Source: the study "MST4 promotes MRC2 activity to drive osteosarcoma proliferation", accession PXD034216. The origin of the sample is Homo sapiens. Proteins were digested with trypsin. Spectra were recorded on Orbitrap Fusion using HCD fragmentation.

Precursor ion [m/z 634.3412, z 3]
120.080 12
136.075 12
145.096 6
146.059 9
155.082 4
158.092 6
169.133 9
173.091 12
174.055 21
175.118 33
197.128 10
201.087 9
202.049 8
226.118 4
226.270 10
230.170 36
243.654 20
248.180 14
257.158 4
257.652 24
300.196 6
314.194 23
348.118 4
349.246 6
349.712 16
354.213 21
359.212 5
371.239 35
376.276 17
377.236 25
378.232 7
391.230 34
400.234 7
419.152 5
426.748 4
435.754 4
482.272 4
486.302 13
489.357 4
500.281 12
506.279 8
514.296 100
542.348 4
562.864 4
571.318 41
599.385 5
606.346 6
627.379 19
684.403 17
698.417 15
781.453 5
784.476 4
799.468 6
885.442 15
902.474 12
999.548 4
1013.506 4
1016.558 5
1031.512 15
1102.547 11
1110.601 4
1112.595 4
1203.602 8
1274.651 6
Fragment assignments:
  175.12 y1
  371.24 y3
  500.28 y4
  571.32 y5
  684.40 y6
  902.47 y7
  1031.51 y8
  1102.55 y9
  1203.60 y10
  377.24 b1
  514.30 b2
  257.65 b2^2
  627.38 b3
  314.19 b3^2
  698.42 b4
  349.71 b4^2
  799.47 b5
  400.23 b5^2
  435.75 b6^2
  999.55 b7
  158.09 y1-NH3
  257.16 y2-NH3
  354.21 y3-NH3
  482.27 y4-H2O
  885.44 y7-NH3
  1013.51 y8-H2O
  781.45 b5-H2O
  391.23 b5-H2O^2
  426.75 b6-H2O^2
  349.25 a1
  486.30 a2
  599.39 a3
  145.10 internal-AT-CO
  155.08 internal-AT-H2O
  169.13 internal-PV-CO
  173.09 internal-AT
  197.13 internal-PV
  201.09 internal-AE
  348.12 internal-EW[+31.9898]
  419.15 internal-AEW[+31.9898]
  120.08 immonium F
  230.17 whole tag
Best hit: [+229.1629]-FHLATAEW[+31.9898]IAEPVR [fairly confident]
Modifications: a TMT 6/10/11-plex tag on the N-terminus and dioxidation on W8 | Elemental formula: C85[13C]4H134N21[15N]O24 | Mass error: -1.5 ppm | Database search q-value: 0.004 | From protein: Large ribosomal subunit protein mL62 (MRPL58, Q14197) | Position in protein: 103-116 | Order taken from the database: P12-V13